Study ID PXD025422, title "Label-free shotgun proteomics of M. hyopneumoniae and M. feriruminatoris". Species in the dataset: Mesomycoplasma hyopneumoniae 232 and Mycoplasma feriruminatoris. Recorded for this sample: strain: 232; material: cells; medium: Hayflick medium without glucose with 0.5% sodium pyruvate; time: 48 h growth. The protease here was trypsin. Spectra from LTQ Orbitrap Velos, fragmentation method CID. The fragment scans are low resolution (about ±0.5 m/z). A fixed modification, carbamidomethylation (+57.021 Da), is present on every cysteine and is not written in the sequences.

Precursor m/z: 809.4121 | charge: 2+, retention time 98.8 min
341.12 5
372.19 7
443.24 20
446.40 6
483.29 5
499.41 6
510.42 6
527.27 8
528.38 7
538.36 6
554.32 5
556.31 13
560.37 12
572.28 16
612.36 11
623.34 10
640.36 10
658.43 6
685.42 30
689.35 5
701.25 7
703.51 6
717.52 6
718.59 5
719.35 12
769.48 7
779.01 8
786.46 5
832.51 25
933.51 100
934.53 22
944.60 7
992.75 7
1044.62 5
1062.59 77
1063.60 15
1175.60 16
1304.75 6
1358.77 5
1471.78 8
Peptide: AIEEIEFPENWLK - 99%
Modifications: none | Chemical formula: C76H112N16O23 | Calculated mass: 1616.8086 Da | Precursor mass error: +0.6 ppm | Bond coverage: 11 of 12 | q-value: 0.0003 | Taxon: Mesomycoplasma hyopneumoniae | Stretches of unproven order: A1-I2
Explained peaks:
y7	933.51
y8	1062.59
b6	685.42
b7	832.51
y7 iso1	934.53
b4	443.24
y9	1175.60
y8 iso1	1063.60
b5	556.31
y4	560.37
b12	1471.78
y6-NH3	769.48
b5-H2O	538.36
y10	1304.75
y11 2+	717.52
y3	446.40
y6	786.46
y5	689.35
b11	1358.77
y8-H2O	1044.62